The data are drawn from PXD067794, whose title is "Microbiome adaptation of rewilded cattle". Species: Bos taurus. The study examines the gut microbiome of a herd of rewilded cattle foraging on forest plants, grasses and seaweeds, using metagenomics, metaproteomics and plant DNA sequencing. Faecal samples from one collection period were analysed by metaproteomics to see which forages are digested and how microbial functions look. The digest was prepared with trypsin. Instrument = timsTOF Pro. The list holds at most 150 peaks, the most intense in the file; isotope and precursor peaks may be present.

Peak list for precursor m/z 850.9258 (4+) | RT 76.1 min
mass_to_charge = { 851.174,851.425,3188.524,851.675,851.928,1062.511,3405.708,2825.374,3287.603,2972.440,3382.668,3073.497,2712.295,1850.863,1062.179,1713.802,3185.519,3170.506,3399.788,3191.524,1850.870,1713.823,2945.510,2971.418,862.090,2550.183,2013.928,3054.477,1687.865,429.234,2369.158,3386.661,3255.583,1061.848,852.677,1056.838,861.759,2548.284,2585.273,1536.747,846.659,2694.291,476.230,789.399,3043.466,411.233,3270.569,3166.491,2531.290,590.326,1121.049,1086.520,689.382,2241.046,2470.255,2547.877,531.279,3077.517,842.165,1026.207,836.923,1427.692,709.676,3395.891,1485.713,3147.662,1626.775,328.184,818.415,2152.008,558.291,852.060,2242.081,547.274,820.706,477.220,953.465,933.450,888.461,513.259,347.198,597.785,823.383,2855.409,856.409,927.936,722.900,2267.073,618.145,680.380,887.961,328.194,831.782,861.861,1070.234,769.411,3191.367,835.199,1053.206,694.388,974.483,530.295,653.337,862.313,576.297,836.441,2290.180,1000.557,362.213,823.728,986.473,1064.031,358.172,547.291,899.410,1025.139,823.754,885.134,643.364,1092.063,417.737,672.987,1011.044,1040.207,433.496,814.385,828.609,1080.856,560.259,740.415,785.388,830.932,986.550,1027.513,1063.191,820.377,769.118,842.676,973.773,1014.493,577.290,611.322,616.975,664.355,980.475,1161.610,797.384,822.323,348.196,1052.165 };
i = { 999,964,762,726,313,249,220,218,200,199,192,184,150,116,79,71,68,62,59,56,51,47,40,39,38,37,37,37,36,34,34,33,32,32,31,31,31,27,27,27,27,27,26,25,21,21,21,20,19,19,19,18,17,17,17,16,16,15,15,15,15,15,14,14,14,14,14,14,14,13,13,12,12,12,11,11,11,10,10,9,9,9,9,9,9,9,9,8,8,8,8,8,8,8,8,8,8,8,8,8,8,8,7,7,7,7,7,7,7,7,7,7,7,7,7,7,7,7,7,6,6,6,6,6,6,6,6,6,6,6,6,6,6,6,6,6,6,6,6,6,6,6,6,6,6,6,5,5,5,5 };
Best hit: LVDTFLEDVKNLYHSEAFSINFRDAEEAK (prob. 99%)
Modifications: none
Calculated monoisotopic mass: 3399.6623 Da
Precursor mass error: +3.5 ppm
Share of listed intensity explained: 37%
Backbone bonds with an ion: 20 of 28
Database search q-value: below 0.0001
Peaks accounted for:
3188.52	y(27)+
1062.51	b(27)+++ 2nd isotope
2825.37	y(24)+
3287.60	y(28)+
2972.44	y(25)+
3073.50	y(26)+
2712.30	y(23)+
1062.18	b(27)+++ isotope
1713.80	y(15)+
3170.51	y(27)-H2O+
1850.87	y(16)+
862.09	b(22)+++ isotope
2013.93	y(17)+
3054.48	b(26)+
1687.87	b(14)+
429.23	b(4)+
2369.16	y(20)+
1061.85	b(27)+++
861.76	b(22)+++
846.66	parent-NH3++++
2694.29	y(23)-H2O+
476.23	y(4)+
3270.57	y(28)-NH3+
3166.49	b(27)-NH3+
1121.05	y(19)++
689.38	b(6)+
2241.05	y(19)+
1427.69	b(24)++
709.68	y(18)+++
1626.78	y(14)+
328.18	b(3)+
818.42	b(7)+
558.29	b(5)-H2O+
547.27	y(5)+
933.45	b(8)+
888.46	b(15)++ isotope
347.20	y(3)+
887.96	b(15)++
694.39	b(12)++
576.30	b(5)+
1064.03	y(18)++